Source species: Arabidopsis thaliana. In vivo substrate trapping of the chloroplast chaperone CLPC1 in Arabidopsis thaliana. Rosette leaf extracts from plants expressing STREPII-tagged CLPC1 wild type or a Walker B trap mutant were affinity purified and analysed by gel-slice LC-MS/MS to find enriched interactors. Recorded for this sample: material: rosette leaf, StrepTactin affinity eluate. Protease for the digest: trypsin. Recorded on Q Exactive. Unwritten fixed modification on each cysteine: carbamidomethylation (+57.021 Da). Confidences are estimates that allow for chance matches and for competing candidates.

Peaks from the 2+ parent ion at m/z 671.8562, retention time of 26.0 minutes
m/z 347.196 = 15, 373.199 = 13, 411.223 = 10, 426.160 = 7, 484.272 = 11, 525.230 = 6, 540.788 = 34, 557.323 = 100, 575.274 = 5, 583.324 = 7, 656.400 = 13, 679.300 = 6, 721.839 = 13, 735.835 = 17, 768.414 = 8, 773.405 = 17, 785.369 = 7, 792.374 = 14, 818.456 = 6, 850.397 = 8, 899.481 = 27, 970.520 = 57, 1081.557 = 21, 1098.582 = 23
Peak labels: {"y3": 347.196, "int PLAE": 411.223, "y10-H2O^2+": 540.788, "y5": 557.323, "y6": 656.400, "y8": 899.481, "y9": 970.520, "y10-NH3": 1081.557, "y10": 1098.582}
Rank 1: MLQADQVPLAEK
Chance of being right: 99%
Theoretical neutral mass: 1341.6962 Da | Precursor mass error: +1.2 ppm | Explained intensity: 68% | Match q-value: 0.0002